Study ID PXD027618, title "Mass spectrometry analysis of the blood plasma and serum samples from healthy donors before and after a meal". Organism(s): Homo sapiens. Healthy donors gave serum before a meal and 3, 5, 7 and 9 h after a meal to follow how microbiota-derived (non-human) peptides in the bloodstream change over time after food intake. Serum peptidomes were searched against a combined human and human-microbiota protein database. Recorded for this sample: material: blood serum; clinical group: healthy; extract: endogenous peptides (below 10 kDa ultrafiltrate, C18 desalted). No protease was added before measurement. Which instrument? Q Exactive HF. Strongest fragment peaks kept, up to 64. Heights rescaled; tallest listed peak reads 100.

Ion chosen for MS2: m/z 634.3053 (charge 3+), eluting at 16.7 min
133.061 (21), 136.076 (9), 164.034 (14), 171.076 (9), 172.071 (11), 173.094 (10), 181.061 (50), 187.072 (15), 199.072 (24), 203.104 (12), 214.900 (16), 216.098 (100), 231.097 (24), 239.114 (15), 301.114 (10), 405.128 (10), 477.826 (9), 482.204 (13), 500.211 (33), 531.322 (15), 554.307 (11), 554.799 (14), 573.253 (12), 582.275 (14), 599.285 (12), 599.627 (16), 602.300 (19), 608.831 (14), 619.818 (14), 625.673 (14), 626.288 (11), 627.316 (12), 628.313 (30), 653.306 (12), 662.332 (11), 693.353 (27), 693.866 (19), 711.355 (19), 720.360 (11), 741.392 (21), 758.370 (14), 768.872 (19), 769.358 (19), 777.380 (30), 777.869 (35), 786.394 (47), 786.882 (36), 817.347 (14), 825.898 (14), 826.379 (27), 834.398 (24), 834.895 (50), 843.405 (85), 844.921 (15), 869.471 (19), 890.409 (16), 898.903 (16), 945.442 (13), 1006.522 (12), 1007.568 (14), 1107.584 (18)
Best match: SQNGEFMTHKLKHTEN [near certain, 99%]
Mods: none
Formula: C80H125N25O27S
Theoretical neutral mass: 1899.8897 Da
Mass error: +2.3 ppm
Explained intensity: 58%
Backbone bonds with an ion: 11 of 15
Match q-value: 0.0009
Organism: Homo sapiens
Stretches of unproven order: S1-Q2, G4-E5, H13-E15
Explained peaks: 133.061: y1 | 500.211: y4 | 628.313: y5 | 741.392: y6 | 869.471: y7 | 1006.522: y8 | 1107.584: y9 | 554.307: y9 2+ | 619.818: y10 2+ | 693.353: y11 2+ | 786.394: y13 2+ | 843.405: y14 2+ | 216.098: b2 | 482.204: y4-H2O | 777.380: y13-H2O 2+ | 777.869: y13-NH3 2+ | 834.398: y14-H2O 2+ | 834.895: y14-NH3 2+ | 898.903: y15-NH3 2+ | 199.072: b2-NH3 | 172.071: internal-NG | 187.072: internal-GE | 203.104: internal-TE-CO | 231.097: internal-TE | 239.114: internal-TH | 301.114: internal-NGE | 693.866: y11 2+ 13C